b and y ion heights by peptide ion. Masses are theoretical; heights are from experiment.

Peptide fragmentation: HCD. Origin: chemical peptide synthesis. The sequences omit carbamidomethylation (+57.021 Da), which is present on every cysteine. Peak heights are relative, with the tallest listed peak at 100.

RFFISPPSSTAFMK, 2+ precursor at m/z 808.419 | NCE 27
[147.113 50.0] <y1>;
[278.153 100.0] <y2>;
[425.222 50.0] <y3>;
[651.361 100.0] <b5>;
[1191.616 100.0] <b11>;
[1338.684 100.0] <b12>

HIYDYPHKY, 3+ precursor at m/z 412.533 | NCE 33
[182.081 35.0] <y1>;
[224.121 2.0] <y3^2+>;
[251.150 100.0] <b2>;
[272.648 26.0] <y4^2+>;
[310.176 62.0] <y2>;
[354.179 6.0] <y5^2+>;
[414.214 26.0] <b3>;
[447.235 50.0] <y3>;
[527.759 1.0] <b8^2+>;
[529.241 100.0] <b4>;
[544.288 41.0] <y4>;
[692.304 8.0] <b5>;
[707.351 3.0] <y5>;
[822.378 9.0] <y6>;
[985.441 3.0] <y7>

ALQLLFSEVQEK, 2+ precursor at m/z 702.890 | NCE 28
[147.113 6.0] <y1>;
[185.128 17.0] <b2>;
[276.155 8.0] <y2>;
[313.187 66.0] <b3>;
[404.214 14.0] <y3>;
[426.271 42.0] <b4>;
[433.716 1.0] <y7^2+>;
[503.282 16.0] <y4>;
[539.355 14.0] <b5>;
[610.830 4.0] <y10^2+>;
[632.325 12.0] <y5>;
[686.424 3.0] <b6>;
[719.357 48.0] <y6>;
[773.456 1.0] <b7>;
[866.425 100.0] <y7>;
[979.509 64.0] <y8>;
[1092.594 40.0] <y9>;
[1220.652 7.0] <y10>

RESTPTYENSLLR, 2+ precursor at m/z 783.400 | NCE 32
[175.119 100.0] <y1>;
[286.151 16.0] <b2>;
[288.203 8.0] <y2>;
[373.183 9.0] <b3>;
[401.287 5.0] <y3>;
[418.201 1.0] <b7^2+>;
[474.231 32.0] <b4>;
[482.722 3.0] <b8^2+>;
[488.319 8.0] <y4>;
[539.744 7.0] <b9^2+>;
[546.788 7.0] <y9^2+>;
[583.260 29.0] <b10^2+>;
[602.362 47.0] <y5>;
[672.331 16.0] <b6>;
[731.405 7.0] <y6>;
[835.394 18.0] <b7>;
[894.468 9.0] <y7>;
[964.437 50.0] <b8>;
[995.516 3.0] <y8>;
[1078.480 12.0] <b9>;
[1092.568 55.0] <y9>;
[1165.512 18.0] <b10>;
[1193.616 12.0] <y10>;
[1278.596 27.0] <b11>;
[1280.648 33.0] <y11>;
[1391.680 35.0] <b12>;
[1409.691 25.0] <y12>

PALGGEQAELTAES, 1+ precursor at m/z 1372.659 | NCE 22
[525.267 6.0] <b6>;
[653.325 16.0] <b7>;
[724.362 27.0] <b8>;
[848.400 6.0] <y8>;
[853.405 39.0] <b9>;
[966.489 75.0] <b10>;
[1067.537 57.0] <b11>;
[1091.485 6.0] <y11>;
[1138.574 51.0] <b12>;
[1204.569 9.0] <y12>;
[1267.616 100.0] <b13>

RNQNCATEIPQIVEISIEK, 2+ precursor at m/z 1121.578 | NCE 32
[147.113 7.0] <y1>;
[276.155 10.0] <y2>;
[389.239 6.0] <y3>;
[476.271 20.0] <y4>;
[544.251 10.0] <b9^2+>;
[589.356 8.0] <y5>;
[656.807 9.0] <b11^2+>;
[713.349 15.0] <b12^2+>;
[718.398 8.0] <y6>;
[744.321 5.0] <b6>;
[762.883 6.0] <b13^2+>;
[974.411 38.0] <b8>;
[1087.495 100.0] <b9>;
[1155.662 15.0] <y10>;
[1312.606 13.0] <b11>;
[1425.690 10.0] <b12>;
[1524.759 12.0] <b13>;
[1653.801 16.0] <b14>;
[1766.885 6.0] <b15>

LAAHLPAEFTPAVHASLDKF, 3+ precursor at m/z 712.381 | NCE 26
[166.086 15.0] <y1>;
[185.128 6.0] <b2>;
[256.166 2.0] <b3>;
[294.181 17.0] <y2>;
[337.703 1.0] <b7^2+>;
[393.224 32.0] <b4>;
[402.224 6.0] <b8^2+>;
[409.208 18.0] <y3>;
[458.748 4.0] <y8^2+>;
[475.758 14.0] <b9^2+>;
[506.309 80.0] <b5>;
[522.292 2.0] <y4>;
[526.282 24.0] <b10^2+>;
[542.793 62.0] <y10^2+>;
[574.809 3.0] <b11^2+>;
[593.317 13.0] <y11^2+>;
[609.324 7.0] <y5>;
[610.327 9.0] <b12^2+>;
[666.851 4.0] <y12^2+>;
[674.398 5.0] <b7>;
[680.361 13.0] <y6>;
[728.391 11.0] <b14^2+>;
[731.372 4.0] <y13^2+>;
[763.909 8.0] <b15^2+>;
[766.891 4.0] <y14^2+>;
[803.441 23.0] <b8>;
[807.425 7.0] <b16^2+>;
[815.417 100.0] <y15^2+>;
[817.420 19.0] <y7>;
[863.967 3.0] <b17^2+>;
[871.959 21.0] <y16^2+>;
[916.489 7.0] <y8>;
[921.481 24.0] <b18^2+>;
[940.489 7.0] <y17^2+>;
[950.509 21.0] <b9>;
[976.007 3.0] <y18^2+>;
[985.528 7.0] <b19^2+>;
[987.526 5.0] <y9>;
[1011.526 5.0] <y19^2+>;
[1051.557 20.0] <b10>;
[1084.579 50.0] <y10>;
[1185.626 7.0] <y11>;
[1219.647 4.0] <b12>;
[1318.715 5.0] <b13>;
[1332.695 3.0] <y12>;
[1629.827 1.0] <y15>